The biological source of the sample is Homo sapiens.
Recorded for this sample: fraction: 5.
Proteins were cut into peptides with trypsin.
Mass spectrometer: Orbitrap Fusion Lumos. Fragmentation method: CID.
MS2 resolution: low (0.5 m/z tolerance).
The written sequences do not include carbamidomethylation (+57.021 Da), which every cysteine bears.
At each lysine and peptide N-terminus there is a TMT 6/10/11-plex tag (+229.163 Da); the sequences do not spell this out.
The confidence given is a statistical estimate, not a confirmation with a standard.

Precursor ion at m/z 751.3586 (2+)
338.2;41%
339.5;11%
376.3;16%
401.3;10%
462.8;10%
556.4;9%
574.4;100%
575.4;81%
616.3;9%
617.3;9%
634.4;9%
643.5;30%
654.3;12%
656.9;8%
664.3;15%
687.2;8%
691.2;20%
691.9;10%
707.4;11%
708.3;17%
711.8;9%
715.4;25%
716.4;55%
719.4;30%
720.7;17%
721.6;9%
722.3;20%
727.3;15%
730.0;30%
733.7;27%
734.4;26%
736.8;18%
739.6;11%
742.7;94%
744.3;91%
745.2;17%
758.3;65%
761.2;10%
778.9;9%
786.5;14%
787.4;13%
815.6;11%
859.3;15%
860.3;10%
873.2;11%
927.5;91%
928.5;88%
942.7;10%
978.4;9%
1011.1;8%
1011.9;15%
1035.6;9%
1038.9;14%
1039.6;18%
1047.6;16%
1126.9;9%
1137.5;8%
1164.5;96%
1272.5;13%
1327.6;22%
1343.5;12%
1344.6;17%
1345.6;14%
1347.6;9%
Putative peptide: NGLEDGYGEYR - 99%
Modified residues: only the fixed ones
Elemental formula: C62[13C]4H97N16[15N]O23
Share of listed intensity explained: 34%
Cleavages seen: 8 of 10
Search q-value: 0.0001
Source protein: Alsin (ALS2, Q96Q42)
Residues: 1078-1088
Species: Homo sapiens
Order not shown by the fragments: N1-G2, L3-E4
Matched peaks:
mz,ion
338.2,y2
687.2,y5
744.3,y6
859.3,y7
401.3,b2
643.5,b4
758.3,b5
815.6,b6
978.4,b7
1035.6,b8
1164.5,b9
1327.6,b10
742.7,precursor-18(2+)
745.2,y6 13C
860.3,y7 13C